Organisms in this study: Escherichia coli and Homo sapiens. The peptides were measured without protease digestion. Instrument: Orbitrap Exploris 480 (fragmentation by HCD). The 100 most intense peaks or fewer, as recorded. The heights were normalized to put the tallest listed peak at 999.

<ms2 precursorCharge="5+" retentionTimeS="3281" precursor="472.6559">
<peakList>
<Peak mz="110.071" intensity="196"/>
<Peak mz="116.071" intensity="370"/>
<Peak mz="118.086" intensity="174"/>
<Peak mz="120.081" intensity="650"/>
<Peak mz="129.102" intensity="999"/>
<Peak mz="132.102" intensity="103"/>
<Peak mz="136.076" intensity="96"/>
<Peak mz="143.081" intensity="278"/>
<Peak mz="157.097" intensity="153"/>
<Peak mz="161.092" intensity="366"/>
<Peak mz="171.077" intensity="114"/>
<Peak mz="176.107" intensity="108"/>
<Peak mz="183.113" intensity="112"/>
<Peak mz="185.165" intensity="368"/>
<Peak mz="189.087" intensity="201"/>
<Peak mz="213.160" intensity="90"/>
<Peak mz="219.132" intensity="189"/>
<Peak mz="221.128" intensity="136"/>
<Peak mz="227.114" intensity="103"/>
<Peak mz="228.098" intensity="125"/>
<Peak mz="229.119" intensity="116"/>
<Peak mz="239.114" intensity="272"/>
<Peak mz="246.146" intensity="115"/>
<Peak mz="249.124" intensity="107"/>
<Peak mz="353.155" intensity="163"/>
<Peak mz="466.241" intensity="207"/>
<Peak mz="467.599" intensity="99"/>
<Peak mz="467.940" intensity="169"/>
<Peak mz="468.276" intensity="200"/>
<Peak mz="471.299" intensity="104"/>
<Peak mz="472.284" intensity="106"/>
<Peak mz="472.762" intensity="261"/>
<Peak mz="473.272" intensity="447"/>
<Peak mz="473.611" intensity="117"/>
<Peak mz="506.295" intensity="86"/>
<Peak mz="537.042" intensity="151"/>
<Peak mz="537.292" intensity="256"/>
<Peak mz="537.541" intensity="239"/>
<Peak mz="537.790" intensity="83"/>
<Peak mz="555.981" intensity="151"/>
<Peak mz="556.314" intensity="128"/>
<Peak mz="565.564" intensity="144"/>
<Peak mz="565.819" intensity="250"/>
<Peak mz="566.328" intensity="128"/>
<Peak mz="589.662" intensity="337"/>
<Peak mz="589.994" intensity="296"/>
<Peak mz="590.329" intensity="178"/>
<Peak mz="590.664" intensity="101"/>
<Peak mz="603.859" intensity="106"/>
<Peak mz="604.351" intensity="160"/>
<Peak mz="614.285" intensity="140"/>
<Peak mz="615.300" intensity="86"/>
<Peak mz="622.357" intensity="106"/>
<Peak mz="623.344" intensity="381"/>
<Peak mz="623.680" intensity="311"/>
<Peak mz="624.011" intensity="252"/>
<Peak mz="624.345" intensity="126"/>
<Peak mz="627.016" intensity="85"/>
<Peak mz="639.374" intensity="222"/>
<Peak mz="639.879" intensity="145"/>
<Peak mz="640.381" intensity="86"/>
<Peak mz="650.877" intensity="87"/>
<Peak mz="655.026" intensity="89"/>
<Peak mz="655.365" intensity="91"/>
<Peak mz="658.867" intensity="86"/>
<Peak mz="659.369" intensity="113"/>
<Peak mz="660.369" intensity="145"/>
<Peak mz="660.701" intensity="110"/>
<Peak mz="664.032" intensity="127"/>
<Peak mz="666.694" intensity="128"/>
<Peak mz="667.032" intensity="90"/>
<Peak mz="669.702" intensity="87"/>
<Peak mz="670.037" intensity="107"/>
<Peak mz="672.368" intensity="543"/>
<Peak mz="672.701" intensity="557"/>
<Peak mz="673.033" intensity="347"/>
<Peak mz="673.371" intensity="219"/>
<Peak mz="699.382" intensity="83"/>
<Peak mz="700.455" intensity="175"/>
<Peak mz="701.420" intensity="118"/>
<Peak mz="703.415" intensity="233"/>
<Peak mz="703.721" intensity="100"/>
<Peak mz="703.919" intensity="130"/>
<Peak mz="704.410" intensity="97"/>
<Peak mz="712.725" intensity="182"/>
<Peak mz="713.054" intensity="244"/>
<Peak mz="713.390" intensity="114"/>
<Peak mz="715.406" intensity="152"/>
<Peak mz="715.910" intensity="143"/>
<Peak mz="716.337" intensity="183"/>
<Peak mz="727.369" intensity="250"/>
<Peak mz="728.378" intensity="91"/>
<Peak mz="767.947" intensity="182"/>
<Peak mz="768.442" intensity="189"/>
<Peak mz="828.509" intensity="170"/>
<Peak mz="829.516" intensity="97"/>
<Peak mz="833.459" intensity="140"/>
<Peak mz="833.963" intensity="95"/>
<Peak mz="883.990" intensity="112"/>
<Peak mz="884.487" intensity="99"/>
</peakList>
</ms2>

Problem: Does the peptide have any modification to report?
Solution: No, none.

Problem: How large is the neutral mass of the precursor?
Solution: In daltons, 2358.243, from (m/z − 1.00728) × 5.

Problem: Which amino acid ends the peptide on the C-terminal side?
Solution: L/I, leucine or isoleucine.

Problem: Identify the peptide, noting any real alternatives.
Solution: STGVFTTMEKAGAHLQGGAKRVI (0.99)

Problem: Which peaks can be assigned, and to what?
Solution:
m/z 110.071: immonium H
m/z 120.081: immonium F
m/z 132.102: y1
m/z 161.092: a2
m/z 171.077: b2-H2O
m/z 189.087: b2
m/z 213.160: y2-H2O
m/z 228.098: b3-H2O
m/z 555.981: y16³⁺
m/z 556.314: y16³⁺ M+1
m/z 589.662: y17³⁺
m/z 589.994: y17³⁺ M+1
m/z 590.329: y17³⁺ M+2
m/z 590.664: y17³⁺ M+3
m/z 603.859: y12²⁺
m/z 623.344: y18³⁺
m/z 623.680: y18³⁺ M+1
m/z 624.011: y18³⁺ M+2
m/z 624.345: y18³⁺ M+3
m/z 639.374: y13²⁺
m/z 639.879: y13²⁺ M+1
m/z 640.381: y13²⁺ M+2
m/z 672.368: y19³⁺
m/z 672.701: y19³⁺ M+1
m/z 673.033: y19³⁺ M+2
m/z 673.371: y19³⁺ M+3
m/z 700.455: y7
m/z 703.415: y14²⁺
m/z 703.919: y14²⁺ M+1
m/z 767.947: y15²⁺
m/z 768.442: y15²⁺ M+1
m/z 828.509: y8
m/z 829.516: y8 M+1
m/z 833.459: y16²⁺
m/z 833.963: y16²⁺ M+1
m/z 883.990: y17²⁺
m/z 884.487: y17²⁺ M+1